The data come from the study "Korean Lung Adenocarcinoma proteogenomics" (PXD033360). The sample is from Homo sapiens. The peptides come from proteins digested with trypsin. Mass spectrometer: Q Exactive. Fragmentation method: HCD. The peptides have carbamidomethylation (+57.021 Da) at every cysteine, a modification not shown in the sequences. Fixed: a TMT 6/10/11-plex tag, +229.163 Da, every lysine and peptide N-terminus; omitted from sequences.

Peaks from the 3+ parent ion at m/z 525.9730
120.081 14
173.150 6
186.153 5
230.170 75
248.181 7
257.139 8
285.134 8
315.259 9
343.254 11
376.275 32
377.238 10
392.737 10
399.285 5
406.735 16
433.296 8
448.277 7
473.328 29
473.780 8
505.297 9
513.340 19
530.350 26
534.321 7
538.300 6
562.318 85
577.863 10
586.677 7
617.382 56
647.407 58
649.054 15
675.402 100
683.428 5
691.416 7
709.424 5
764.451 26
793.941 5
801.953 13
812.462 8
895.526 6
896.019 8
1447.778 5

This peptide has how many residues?
It has 11 residues.

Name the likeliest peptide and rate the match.
FAGGLHFSGPK (99%)

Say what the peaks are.
120.081: immonium F
230.170: tag ion
257.139: int HF-CO
285.134: int HF
376.275: y1
377.238: b1
406.735: b6 2+
448.277: b2
473.328: y2
505.297: b3
530.350: y3
534.321: a4
562.318: b4
617.382: y4
647.407: a5
675.402: b5
764.451: y5
812.462: b6

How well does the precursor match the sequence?
The deviation from the calculated m/z of 525.9731 is -0.2 ppm.

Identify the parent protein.
Neuroblast differentiation-associated protein AHNAK (AHNAK, Q09666), residues 5613 to 5623.

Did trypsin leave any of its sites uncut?
Missed cleavages: none.